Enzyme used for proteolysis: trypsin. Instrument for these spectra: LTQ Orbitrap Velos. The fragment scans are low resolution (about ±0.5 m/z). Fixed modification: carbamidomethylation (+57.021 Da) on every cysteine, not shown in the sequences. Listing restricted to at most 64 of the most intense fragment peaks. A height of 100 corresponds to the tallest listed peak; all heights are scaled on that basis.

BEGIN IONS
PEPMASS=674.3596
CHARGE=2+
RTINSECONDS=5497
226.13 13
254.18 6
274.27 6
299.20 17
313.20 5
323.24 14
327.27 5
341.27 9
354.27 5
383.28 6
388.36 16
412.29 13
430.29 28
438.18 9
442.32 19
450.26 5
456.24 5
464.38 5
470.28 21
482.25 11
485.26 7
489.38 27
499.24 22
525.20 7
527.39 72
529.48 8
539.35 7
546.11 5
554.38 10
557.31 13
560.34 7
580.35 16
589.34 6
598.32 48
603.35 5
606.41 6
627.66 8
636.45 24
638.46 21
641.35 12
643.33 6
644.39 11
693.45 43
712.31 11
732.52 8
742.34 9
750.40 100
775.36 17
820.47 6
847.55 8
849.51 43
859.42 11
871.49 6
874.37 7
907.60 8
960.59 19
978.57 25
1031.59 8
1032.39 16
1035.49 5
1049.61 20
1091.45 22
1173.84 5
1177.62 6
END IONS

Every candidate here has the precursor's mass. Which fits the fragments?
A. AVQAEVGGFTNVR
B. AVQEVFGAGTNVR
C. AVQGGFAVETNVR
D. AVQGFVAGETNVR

Result: A, AVQAEVGGFTNVR.

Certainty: firm
Annotated peaks: 274.27 y2, 388.36 y3, 489.38 y4, 636.45 y5, 693.45 y6, 750.40 y7, 849.51 y8, 978.57 y9, 1049.61 y10, 1177.62 y11, 589.34 y11 2+, 299.20 b3, 499.24 b5, 598.32 b6, 712.31 b8, 859.42 b9, 960.59 b10, 732.52 y7-H2O, 1031.59 y10-H2O, 482.25 b5-NH3, 580.35 b6-H2O, 638.46 b7-NH3